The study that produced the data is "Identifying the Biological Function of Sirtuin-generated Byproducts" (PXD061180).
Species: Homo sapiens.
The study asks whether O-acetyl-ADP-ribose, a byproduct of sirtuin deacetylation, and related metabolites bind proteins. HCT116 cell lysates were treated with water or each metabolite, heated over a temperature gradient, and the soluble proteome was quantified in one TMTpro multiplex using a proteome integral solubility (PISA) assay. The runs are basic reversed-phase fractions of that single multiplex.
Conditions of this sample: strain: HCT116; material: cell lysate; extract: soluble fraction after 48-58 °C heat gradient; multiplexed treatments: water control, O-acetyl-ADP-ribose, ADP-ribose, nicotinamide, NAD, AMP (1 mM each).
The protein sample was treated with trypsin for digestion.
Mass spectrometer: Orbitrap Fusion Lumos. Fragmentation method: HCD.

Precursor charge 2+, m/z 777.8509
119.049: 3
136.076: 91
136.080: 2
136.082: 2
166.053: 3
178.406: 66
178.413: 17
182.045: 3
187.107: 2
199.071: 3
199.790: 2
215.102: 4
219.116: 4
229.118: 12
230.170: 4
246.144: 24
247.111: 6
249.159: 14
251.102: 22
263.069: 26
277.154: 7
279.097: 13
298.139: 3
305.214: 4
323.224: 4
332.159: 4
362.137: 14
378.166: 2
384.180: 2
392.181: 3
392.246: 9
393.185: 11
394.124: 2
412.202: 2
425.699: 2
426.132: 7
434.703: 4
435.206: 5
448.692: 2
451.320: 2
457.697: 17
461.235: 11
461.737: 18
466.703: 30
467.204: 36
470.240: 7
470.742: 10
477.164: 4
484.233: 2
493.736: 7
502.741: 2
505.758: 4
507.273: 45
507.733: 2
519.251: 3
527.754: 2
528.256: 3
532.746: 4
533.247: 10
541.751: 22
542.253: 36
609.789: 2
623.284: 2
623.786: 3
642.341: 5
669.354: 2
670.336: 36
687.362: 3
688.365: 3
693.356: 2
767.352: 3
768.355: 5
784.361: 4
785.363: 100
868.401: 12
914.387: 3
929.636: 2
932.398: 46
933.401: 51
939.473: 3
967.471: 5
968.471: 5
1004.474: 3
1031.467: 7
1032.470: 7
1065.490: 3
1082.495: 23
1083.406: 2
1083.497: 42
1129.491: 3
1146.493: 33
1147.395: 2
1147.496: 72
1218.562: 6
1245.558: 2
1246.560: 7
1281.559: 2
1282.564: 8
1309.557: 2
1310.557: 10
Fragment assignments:
mz,ion
246.144,y2 +LN
392.246,b1 +(tmtpro)-S
507.273,b2 +D
670.336,b3 +Y
785.363,b4 +D
932.398,b5 +M(ox)
1031.467,b6 +V
1146.493,b7 +D
1309.557,b8 +Y
229.118,y2-NH3
392.181,y3-NH3
767.352,b4-H2O
868.401,b5-CH4SO
914.387,b5-H2O
967.471,b6-CH4SO
1082.495,b7-CH4SO
1245.558,b8-CH4SO
642.341,a3
1281.559,a8
362.137,int. DM(ox)V
378.166,int. VDY
394.124,int. DYD
426.132,int. YDM(ox)
477.164,int. DM(ox)VD
136.076,Y immonium
305.214,whole tag
933.401,b5 13C
968.471,b6-CH4SO 13C
1032.470,b6 13C
Best hit: (tmtpro)-SDYDM(ox)VDYLN (0.99)
Modified residues: a TMTpro tag on the N-terminus and oxidation on M5 | Error: -0.5 ppm | Intensity explained: 46% | Bonds covered: 8 of 9 | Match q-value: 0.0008 | Termini: one end was not made by the enzyme | Order not fixed by the main ion series: L9-N10